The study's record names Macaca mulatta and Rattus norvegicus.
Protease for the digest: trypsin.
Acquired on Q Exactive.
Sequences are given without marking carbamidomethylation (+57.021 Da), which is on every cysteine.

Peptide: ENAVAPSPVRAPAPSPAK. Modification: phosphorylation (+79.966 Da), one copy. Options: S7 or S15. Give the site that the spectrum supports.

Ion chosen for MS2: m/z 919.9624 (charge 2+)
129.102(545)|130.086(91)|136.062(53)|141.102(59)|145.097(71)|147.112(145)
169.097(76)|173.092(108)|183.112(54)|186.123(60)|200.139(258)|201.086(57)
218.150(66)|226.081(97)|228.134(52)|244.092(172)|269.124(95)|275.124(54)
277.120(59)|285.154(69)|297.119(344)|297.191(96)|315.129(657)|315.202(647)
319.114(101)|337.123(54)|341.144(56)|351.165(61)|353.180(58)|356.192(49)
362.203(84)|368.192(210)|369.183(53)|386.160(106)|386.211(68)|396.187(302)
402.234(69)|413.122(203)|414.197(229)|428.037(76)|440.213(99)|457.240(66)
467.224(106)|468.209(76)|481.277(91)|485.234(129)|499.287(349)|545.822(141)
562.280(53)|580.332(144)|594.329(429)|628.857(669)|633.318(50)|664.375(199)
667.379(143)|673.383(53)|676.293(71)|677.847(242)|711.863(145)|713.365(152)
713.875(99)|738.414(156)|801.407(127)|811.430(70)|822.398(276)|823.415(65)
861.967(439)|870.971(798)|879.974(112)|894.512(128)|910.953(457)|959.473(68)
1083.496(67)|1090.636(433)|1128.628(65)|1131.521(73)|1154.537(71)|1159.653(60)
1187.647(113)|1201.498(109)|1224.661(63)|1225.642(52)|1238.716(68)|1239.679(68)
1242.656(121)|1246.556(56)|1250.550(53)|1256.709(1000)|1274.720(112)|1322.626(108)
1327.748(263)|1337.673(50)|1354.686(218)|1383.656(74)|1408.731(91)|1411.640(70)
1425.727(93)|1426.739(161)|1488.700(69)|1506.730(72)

The observation of y5 at 499.287, y8 at 738.414 and y11 at 1090.636 is consistent with S7 and inconsistent with S15. S7 is the site: ENAVAPS[Phospho]PVRAPAPSPAK.

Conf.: 0.99
Explained peaks:
1256.71 y13-H3PO4
870.97 precursor-H3PO4 2+
628.86 y13-H3PO4 2+
315.13 b3
315.20 y3
129.10 y1-H2O
910.95 precursor-H2O 2+
1090.64 y11
499.29 y5
297.12 b3-H2O
396.19 b4-H2O
1327.75 y14-H3PO4
200.14 y2-H2O
677.85 y13 2+
414.20 b4
1354.69 y13
664.38 y14-H3PO4 2+
244.09 b2
1426.74 b15-H3PO4
738.41 y8
713.37 y14 2+
147.11 y1
580.33 y12-H3PO4 2+
667.38 y7
545.82 y11 2+
485.23 b5
894.51 y9
1242.66 b13-H3PO4
1322.63 b13-H2O
467.22 b5-H2O
713.88 b15-H3PO4 2+
226.08 b2-H2O
297.19 y3-H2O
1425.73 y14
481.28 y5-H2O
130.09 y1-NH3
169.10 int AP
468.21 b5-NH3
1154.54 b11-H2O
285.15 int NAV
402.23 y4
1083.50 b10-H2O
457.24 a5
218.15 y2
1159.65 y12-H3PO4
141.10 int AP-CO
353.18 int PAPS
356.19 int NAVA